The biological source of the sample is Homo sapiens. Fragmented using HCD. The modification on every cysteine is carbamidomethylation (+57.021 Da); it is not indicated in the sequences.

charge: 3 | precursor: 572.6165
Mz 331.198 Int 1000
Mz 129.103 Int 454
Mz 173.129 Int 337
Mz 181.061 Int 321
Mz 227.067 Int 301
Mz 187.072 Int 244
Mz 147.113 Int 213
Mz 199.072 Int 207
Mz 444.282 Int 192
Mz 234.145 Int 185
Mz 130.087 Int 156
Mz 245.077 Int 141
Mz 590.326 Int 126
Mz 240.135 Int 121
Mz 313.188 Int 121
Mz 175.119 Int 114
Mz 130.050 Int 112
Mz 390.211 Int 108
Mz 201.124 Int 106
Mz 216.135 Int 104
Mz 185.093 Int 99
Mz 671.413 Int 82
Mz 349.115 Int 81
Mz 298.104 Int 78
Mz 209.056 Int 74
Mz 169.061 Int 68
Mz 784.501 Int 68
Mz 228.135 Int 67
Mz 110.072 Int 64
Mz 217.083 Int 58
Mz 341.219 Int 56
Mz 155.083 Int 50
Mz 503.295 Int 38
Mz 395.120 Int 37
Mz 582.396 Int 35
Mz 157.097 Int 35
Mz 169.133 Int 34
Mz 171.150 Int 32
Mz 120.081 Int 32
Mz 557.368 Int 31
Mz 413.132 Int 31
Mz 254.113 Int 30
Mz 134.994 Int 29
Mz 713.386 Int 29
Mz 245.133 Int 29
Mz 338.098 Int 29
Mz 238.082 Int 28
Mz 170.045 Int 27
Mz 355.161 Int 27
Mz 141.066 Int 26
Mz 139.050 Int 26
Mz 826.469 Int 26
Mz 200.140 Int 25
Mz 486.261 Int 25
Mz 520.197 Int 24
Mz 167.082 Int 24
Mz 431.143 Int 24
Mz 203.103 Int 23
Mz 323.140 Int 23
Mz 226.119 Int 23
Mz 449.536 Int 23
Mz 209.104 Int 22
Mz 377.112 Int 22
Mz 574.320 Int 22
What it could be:
1. EDEGEDEKLNILPSK	very high, 99%
Mods: none | Calculated mass: 1714.8261 Da | Error: +0.9 ppm | Intensity explained: 59% | Cleavages seen: 9 of 14 | Source protein: Zinc finger and BTB domain-containing protein 18 (ZBTB18, Q99592) | Precursor neutral mass: 1714.828 Da
Peak assignments:
ion	m/z
y1	147.11
y2	234.15
y3	331.20
y4	444.28
y5	557.37
y6	671.41
y7	784.50
b2	245.08
b4	431.14
y1-H2O	129.10
y1-NH3	130.09
y2-H2O	216.14
y3-H2O	313.19
y3-H2O²⁺	157.10
b2-H2O	227.07
b4-H2O	413.13
a2	217.08
PS-H2O internal	167.08
EG-H2O internal	169.06
PS internal	185.09
EG internal	187.07
LN-CO internal	200.14
LN internal	228.14
LNI internal	341.22
DEKL internal	486.26